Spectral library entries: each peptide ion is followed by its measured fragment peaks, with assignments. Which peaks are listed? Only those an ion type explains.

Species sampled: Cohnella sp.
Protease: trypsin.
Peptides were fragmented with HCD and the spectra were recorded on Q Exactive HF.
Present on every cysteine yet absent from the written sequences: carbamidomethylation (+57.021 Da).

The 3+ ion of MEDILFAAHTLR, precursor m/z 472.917
102.06 = 8 "immonium E"
104.05 = 67 "immonium M"
110.07 = 12 "immonium H"
120.08 = 100 "immonium F"
158.09 = 5 "y1-NH3"
175.12 = 29 "y1"
233.10 = 36 "a2"
255.15 = 6 "y4-NH3++"
261.09 = 16 "b2"
290.15 = 5 "FAA internal"
332.20 = 5 "LFA internal"
334.70 = 6 "y6++"
342.20 = 9 "DIL internal"
358.16 = 13 "EDI internal"
376.12 = 10 "b3"
389.25 = 13 "y3"
408.23 = 19 "y7++"
464.77 = 15 "y8++"
526.31 = 17 "y4"
578.83 = 9 "y10++"
597.35 = 24 "y5"
643.35 = 6 "y11++"
668.39 = 38 "y6"
815.45 = 49 "y7"
928.54 = 21 "y8"
Match confidence: firm, 99%